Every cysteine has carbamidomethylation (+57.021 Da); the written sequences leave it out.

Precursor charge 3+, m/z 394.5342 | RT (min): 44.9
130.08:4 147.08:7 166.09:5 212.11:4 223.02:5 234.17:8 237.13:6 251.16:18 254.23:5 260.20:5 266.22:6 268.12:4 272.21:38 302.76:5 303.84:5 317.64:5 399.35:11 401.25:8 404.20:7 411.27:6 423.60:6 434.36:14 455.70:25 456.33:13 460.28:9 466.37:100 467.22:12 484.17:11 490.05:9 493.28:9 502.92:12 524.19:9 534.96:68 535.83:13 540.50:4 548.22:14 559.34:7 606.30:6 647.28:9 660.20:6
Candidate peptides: {"IHFHVM(ox)EPR": 0.99}
PTMs: oxidation on M6; Formula: C53H80N16O13S; Calculated mass: 1180.5811 Da; Error: -0.3 ppm; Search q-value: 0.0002; From protein: MBL fold metallo-hydrolase (B9G79_02745, A0A1Z3N504); Protein's organism: Bdellovibrio bacteriovorus; Precursor neutral mass: 1180.581 Da; Residues whose order the peaks leave open: F3-H4, P8-R9
Fragment annotation: 251.16 is b2 | 254.23 is y2-H2O | 268.12 is b4²⁺ | 272.21 is y2 | 317.64 is b5²⁺ | 401.25 is y3 | 455.70 is b7²⁺ | 466.37 is y7²⁺ | 534.96 is y8²⁺ | 548.22 is y4 | 647.28 is y5

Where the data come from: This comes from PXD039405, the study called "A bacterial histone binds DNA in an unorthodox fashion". Conditions of this sample: organism: Bdellovibrio bacteriovorus; material: cells; extract: sucrose gradient top fraction (soluble cytosolic proteins); method: LTQ Orbitrap Velos, CID, 120 min stepped gradient. The protein sample was treated with trypsin for digestion. Tandem mass spectra were obtained by CID. Low-resolution MS/MS; allow 0.5 m/z on fragment masses.